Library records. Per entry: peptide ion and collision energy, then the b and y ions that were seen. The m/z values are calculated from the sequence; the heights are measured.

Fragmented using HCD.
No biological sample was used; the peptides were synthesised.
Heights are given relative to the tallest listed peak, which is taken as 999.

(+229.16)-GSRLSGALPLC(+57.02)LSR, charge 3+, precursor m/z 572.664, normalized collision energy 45
175.119 859 y1
262.151 180 y2
265.666 280 b3++
287.192 100 b1
322.208 20 b4++
365.724 30 b5++
373.205 90 y6++
374.224 130 b2
375.235 160 y3
394.235 170 b6++
429.753 539 b7++
486.295 999 b8++
530.325 40 b3
534.822 460 b9++
535.266 310 y4
591.364 210 b10++
643.409 20 b4
648.350 320 y5
671.379 50 b11++
671.885 40 y12++
715.401 30 y13++
745.403 849 y6
771.437 220 b13++
787.462 150 b6
858.500 280 b7
929.524 60 y8
971.584 190 b8
986.545 120 y9
1068.636 10 b9
1073.577 170 y10
1181.720 20 b10
1186.661 90 y11

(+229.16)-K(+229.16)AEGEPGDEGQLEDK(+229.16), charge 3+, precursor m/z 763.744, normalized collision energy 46
294.218 120 b1++
329.736 70 b2++
376.276 999 y1
394.258 370 b3++
422.768 240 b4++
487.290 390 b5++
491.303 430 y2
535.816 100 b6++
564.327 70 b7++
587.428 360 b1
620.345 410 y3
621.840 420 b8++
658.465 110 b2
686.361 80 b9++
714.872 50 b10++
733.429 230 y4
778.901 10 b11++
787.508 190 b3
844.529 160 b4
861.488 20 y5
918.509 70 y6
973.572 210 b5
1047.552 30 y7
1127.646 10 b7
1242.673 50 b8
1316.653 20 y10
1371.716 10 b9
1428.737 10 b10

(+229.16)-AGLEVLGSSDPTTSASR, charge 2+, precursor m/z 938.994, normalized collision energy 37
175.119 160 y1
262.151 30 y2
301.207 150 b1
333.188 30 y3
358.229 240 b2
420.220 40 y4
471.313 200 b3
521.268 40 y5
600.355 549 b4
622.315 10 y6
699.424 230 b5
719.368 999 y7
812.508 100 b6
869.529 50 b7
956.561 20 b8
1008.459 10 y10
1043.593 10 b9
1065.481 30 y11
1158.620 110 b10
1178.565 30 y12
1277.633 30 y13
1406.676 10 y14
1576.781 10 y16

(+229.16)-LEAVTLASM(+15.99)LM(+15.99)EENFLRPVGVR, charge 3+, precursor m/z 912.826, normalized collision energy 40
175.119 809 y1
274.187 20 y2
331.209 120 y3
342.219 40 y6++
343.254 470 b1
398.761 50 y7++
430.277 60 y4
472.297 829 b2
527.330 759 y5
529.317 320 y9++
543.334 819 b3
593.838 220 y10++
642.402 799 b4
658.359 90 y11++
683.431 30 y6
743.450 999 b5
796.515 20 y7
856.534 440 b6
927.571 460 b7
1014.603 190 b8
1057.626 50 y9
1186.669 60 y10
1281.679 40 b21++
1315.712 40 y11

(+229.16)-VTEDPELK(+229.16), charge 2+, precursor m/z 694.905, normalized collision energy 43
329.239 759 b1
376.276 689 y1
430.286 240 b2
489.360 430 y2
559.329 280 b3
618.402 80 y3
674.356 949 b4
715.455 999 y4
830.482 40 y5
900.451 120 b6
959.525 20 y6
1013.535 20 b7
1060.572 50 y7

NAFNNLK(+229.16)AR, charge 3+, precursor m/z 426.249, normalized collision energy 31
175.119 140 y1
186.087 100 b2
246.156 50 y2
302.211 70 y3++
333.156 30 b3
358.753 60 y4++
415.774 150 y5++
472.796 639 y6++
516.295 10 b7++
546.330 999 y7++
551.814 30 b8++
581.848 260 y8++

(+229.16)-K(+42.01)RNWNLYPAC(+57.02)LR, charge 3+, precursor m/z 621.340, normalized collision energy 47
175.119 839 y1
278.692 170 b2++
288.203 180 y2
308.665 70 y5++
335.714 140 b3++
400.276 250 b1
428.753 60 b4++
448.234 130 y3
485.775 999 b5++
519.271 220 y4
542.317 360 b6++
556.377 80 b2
616.324 829 y5
623.848 170 b7++
670.420 50 b3
672.375 70 b8++
779.387 210 y6
856.499 20 b4
892.471 90 y7
970.542 110 b5
1006.514 60 y8
1083.626 40 b6
1192.593 30 y9

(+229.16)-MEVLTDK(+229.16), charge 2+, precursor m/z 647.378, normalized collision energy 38
361.211 320 b1
376.276 999 y1
490.253 719 b2
491.303 90 y2
589.322 519 b3
592.350 300 y3
702.406 280 b4
705.434 280 y4
803.453 80 b5
804.503 170 y5
918.480 260 b6
933.545 140 y6

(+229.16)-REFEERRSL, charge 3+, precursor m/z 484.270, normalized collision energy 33
193.639 20 b1++
258.161 40 b2++
266.172 270 y4++
330.693 999 y5++
331.695 60 b3++
375.235 40 y3
386.271 50 b1
396.216 130 b4++
460.737 120 b5++
468.749 320 y7++
515.314 90 b2
531.336 30 y4
533.270 50 y8++
538.788 70 b6++
616.839 40 b7++
660.379 40 y5
662.382 40 b3
791.425 340 b4
920.468 50 b5

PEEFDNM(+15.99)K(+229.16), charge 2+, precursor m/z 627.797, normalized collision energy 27
227.103 979 b2
356.145 999 b3
376.276 709 y1
376.694 50 y4++
450.228 90 y5++
503.214 320 b4
514.750 140 y6++
523.311 330 y2
579.271 120 y7++
618.241 559 b5
637.354 699 y3
732.284 60 b6
752.381 609 y4
879.319 50 b7
899.449 599 y5
1028.492 500 y6
1157.535 100 y7

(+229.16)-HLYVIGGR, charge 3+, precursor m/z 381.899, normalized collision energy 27
175.119 80 y1
184.118 40 b1++
201.627 60 y4++
232.140 30 y2
240.660 100 b2++
251.161 20 y5++
289.162 619 y3
322.192 280 b3++
367.229 649 b1
371.726 80 b4++
402.246 999 y4
480.313 769 b2
501.314 579 y5
643.377 330 b3
664.378 120 y6
742.445 100 b4

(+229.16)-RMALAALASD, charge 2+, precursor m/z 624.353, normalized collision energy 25
134.045 20 y1
221.077 240 y2
292.114 90 y3
386.271 10 b1
386.739 50 b5++
405.198 40 y4
422.257 140 b6++
476.235 10 y5
478.799 490 b7++
514.318 999 b8++
557.834 599 b9++
588.349 20 b3
701.433 20 b4
772.470 40 b5
843.507 90 b6
956.591 120 b7
1027.628 110 b8

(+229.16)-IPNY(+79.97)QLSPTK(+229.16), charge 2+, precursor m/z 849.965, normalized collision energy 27
343.254 999 b1
376.276 80 y1
477.323 20 y2
554.350 10 b3
574.376 260 y3
661.408 130 y4
678.842 250 y9++
774.492 40 y5
797.380 10 b4
902.551 20 y6
925.438 30 b5
1038.522 30 b6
1125.554 30 b7
1145.581 10 y7
1323.655 10 b9
1356.676 360 y9

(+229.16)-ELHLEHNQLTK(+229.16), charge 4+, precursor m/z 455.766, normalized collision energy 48
305.182 450 b3++
330.185 10 b6+++
359.213 999 b1
361.724 100 b4++
368.200 80 b7+++
376.276 579 y1
426.245 170 b5++
472.297 989 b2
477.323 729 y2
494.774 90 b6++
551.796 40 b7++
590.407 100 y3
609.356 689 b3
722.440 180 b4
851.482 220 b5